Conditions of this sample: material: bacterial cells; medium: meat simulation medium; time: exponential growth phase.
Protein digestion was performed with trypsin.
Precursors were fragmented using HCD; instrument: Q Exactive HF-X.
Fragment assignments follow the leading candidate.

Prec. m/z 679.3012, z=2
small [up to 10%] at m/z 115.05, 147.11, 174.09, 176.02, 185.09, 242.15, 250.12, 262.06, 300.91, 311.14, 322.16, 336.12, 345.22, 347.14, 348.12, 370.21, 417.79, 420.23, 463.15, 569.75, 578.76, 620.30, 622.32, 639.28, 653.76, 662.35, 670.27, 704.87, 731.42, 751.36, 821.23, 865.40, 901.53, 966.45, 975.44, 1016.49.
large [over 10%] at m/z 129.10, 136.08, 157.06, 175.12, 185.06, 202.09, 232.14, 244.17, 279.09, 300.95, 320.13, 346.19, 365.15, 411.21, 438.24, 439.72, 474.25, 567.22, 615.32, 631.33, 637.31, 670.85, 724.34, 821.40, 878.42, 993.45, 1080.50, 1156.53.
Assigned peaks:
ion	m/z
y1 +R	175.12
y2 +G	232.14
y3 +N	346.19
y4 +Q	474.25
y5 +Y	637.31
y6 +S	724.34
y7 +P	821.40
y7++	411.21
y8 +G	878.42
y8++	439.72
y9 +D	993.45
y10++ +Y	578.76
b2 +SN	202.09
b3 +Y	365.15
y9-H2O	975.44
y10-H2O++	569.75
b2-NH3	185.06
b3-H2O	347.14
b3-NH3	348.12
b4-NH3	463.15
a2	174.09
int. PS	185.09
int. YDG	336.12
imm Y	136.08
Rank 1: SNYDGPSYQNGR
Assignment confidence: 99%
Not ruled out: none close
Modified residues: none; Monoisotopic mass: 1356.5695 Da; Share of listed intensity explained: 57%; Bonds covered: 10 of 11; Protein: DNA translocase FtsK (RAK27_15675, A0AAW9K661); Residues: 2-13; Protein's organism: Carnobacterium maltaromaticum; Order not fixed by the main ion series: S1-N2